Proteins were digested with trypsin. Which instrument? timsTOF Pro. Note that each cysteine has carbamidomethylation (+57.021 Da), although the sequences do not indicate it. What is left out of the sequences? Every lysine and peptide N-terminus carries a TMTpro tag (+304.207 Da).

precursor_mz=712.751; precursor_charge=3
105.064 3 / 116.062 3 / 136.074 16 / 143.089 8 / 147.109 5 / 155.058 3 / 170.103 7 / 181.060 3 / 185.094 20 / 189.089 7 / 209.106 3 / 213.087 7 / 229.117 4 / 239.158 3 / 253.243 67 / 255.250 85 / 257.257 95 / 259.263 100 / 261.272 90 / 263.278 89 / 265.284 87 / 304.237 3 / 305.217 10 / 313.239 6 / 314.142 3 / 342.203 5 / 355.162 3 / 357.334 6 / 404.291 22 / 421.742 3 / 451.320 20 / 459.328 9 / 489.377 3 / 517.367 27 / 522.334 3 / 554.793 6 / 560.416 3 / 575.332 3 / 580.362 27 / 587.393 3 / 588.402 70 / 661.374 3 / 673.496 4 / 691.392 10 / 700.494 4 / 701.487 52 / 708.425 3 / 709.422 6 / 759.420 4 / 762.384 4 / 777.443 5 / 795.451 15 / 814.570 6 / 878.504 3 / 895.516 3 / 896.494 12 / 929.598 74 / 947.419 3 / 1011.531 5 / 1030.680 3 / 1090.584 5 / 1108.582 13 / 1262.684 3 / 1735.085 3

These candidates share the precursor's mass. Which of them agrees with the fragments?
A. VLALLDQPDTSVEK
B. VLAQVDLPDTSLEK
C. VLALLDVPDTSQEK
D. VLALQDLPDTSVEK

Answer C: VLALLDVPDTSQEK. b and y ions matched to peaks: 7 for A, 5 for B, 13 for C and 5 for D.

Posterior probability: 0.99
Fragment assignments:
ion	m/z
LLD internal	342.203
y1	451.320
a2	489.377
b2	517.367
y7²⁺	554.793
y2	580.362
b3	588.402
a4	673.496
y3-NH3	691.392
b4	701.487
y3	708.425
y4-H2O	777.443
y4	795.451
b5	814.570
y5	896.494
b6	929.598
y6	1011.531
y7	1108.582